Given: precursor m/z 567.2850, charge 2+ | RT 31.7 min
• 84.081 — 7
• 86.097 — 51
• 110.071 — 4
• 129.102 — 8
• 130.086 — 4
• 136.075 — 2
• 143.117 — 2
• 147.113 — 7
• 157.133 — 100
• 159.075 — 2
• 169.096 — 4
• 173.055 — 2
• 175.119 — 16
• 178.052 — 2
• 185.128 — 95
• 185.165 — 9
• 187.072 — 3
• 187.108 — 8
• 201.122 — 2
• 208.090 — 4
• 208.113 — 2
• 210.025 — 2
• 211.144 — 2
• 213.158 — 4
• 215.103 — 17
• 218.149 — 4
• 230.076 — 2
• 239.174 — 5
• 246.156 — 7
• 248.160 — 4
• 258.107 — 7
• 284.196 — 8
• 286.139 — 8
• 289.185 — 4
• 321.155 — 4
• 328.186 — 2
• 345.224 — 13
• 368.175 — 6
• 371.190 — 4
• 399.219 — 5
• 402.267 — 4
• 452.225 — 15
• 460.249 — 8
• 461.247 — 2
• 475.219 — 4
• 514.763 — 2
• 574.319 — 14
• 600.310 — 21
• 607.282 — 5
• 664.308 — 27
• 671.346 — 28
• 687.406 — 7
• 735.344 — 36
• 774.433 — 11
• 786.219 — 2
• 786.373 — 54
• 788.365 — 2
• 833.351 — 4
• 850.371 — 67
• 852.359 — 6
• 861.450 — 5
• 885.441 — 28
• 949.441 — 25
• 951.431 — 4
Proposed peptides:
- ALVDAGM[+15.9949]DVAR (99%)
Modifications: oxidation on M7
Formula: C46H80N14O17S
Monoisotopic mass: 1132.5547 Da
Precursor error: +0.7 ppm
Matched intensity: 80%
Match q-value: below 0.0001
From protein: Pyruvate kinase (RAM_12555, A0A9R0NUS5)
Residues whose order the peaks leave open: A1-L2
Fragment assignments:
• 84.081 — 7 "n/a"
• 86.097 — 51 "immonium L/I"
• 110.071 — 4 "n/a"
• 129.102 — 8 "n/a"
• 130.086 — 4 "n/a"
• 136.075 — 2 "n/a"
• 143.117 — 2 "n/a"
• 147.113 — 7 "n/a"
• 157.133 — 100 "a2"
• 159.075 — 2 "int(DA-CO)"
• 169.096 — 4 "n/a"
• 173.055 — 2 "n/a"
• 175.119 — 16 "y1"
• 178.052 — 2 "n/a"
• 185.128 — 95 "b2"
• 185.165 — 9 "int(LV-CO)"
• 187.072 — 3 "int(DA)"
• 187.108 — 8 "int(VD-CO)"
• 201.122 — 2 "n/a"
• 208.090 — 4 "n/a"
• 208.113 — 2 "n/a"
• 210.025 — 2 "n/a"
• 211.144 — 2 "n/a"
• 213.158 — 4 "int(LV)"
• 215.103 — 17 "int(VD)"
• 218.149 — 4 "n/a"
• 230.076 — 2 "n/a"
• 239.174 — 5 "n/a"
• 246.156 — 7 "y2"
• 248.160 — 4 "n/a"
• 258.107 — 7 "n/a"
• 284.196 — 8 "b3"
• 286.139 — 8 "int(VDA)"
• 289.185 — 4 "n/a"
• 321.155 — 4 "n/a"
• 328.186 — 2 "int(LVD)"
• 345.224 — 13 "y3"
• 368.175 — 6 "y7++"
• 371.190 — 4 "n/a"
• 399.219 — 5 "b4"
• 402.267 — 4 "n/a"
• 452.225 — 15 "n/a"
• 460.249 — 8 "y4"
• 461.247 — 2 "n/a"
• 475.219 — 4 "y9++"
• 514.763 — 2 "n/a"
• 574.319 — 14 "n/a"
• 600.310 — 21 "y6-CH4SO"
• 607.282 — 5 "y5"
• 664.308 — 27 "y6"
• 671.346 — 28 "y7-CH4SO"
• 687.406 — 7 "n/a"
• 735.344 — 36 "y7"
• 774.433 — 11 "n/a"
• 786.219 — 2 "n/a"
• 786.373 — 54 "y8-CH4SO"
• 788.365 — 2 "n/a"
• 833.351 — 4 "y8-NH3"
• 850.371 — 67 "y8"
• 852.359 — 6 "n/a"
• 861.450 — 5 "n/a"
• 885.441 — 28 "y9-CH4SO"
• 949.441 — 25 "y9"
• 951.431 — 4 "n/a"

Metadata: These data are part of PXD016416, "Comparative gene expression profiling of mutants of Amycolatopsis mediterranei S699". The sample is from Amycolatopsis mediterranei S699. Proteolysis was carried out with trypsin. Run on Q Exactive.